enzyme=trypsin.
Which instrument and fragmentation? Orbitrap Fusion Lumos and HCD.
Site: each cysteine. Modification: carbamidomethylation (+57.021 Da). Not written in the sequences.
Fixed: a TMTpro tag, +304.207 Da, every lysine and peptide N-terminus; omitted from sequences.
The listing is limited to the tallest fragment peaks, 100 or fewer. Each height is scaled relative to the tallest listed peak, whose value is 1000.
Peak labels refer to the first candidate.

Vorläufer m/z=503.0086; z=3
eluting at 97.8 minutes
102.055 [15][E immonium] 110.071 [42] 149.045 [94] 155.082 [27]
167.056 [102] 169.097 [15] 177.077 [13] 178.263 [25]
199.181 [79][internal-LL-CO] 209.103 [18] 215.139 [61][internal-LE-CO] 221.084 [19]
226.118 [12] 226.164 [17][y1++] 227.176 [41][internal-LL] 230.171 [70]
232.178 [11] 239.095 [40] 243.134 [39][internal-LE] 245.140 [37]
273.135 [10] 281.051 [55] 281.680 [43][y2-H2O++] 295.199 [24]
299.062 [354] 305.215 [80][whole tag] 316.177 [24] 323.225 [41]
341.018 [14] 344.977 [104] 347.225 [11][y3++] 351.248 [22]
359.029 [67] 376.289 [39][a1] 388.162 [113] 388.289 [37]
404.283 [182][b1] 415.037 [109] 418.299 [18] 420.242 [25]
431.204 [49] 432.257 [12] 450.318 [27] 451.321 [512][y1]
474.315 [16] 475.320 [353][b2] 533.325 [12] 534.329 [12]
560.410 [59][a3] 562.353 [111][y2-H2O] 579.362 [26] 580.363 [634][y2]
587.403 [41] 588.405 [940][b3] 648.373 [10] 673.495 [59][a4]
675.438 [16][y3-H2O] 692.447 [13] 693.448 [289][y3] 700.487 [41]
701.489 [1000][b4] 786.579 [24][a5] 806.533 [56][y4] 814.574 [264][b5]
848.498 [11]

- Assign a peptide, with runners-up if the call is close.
  VALLLLEK - near certain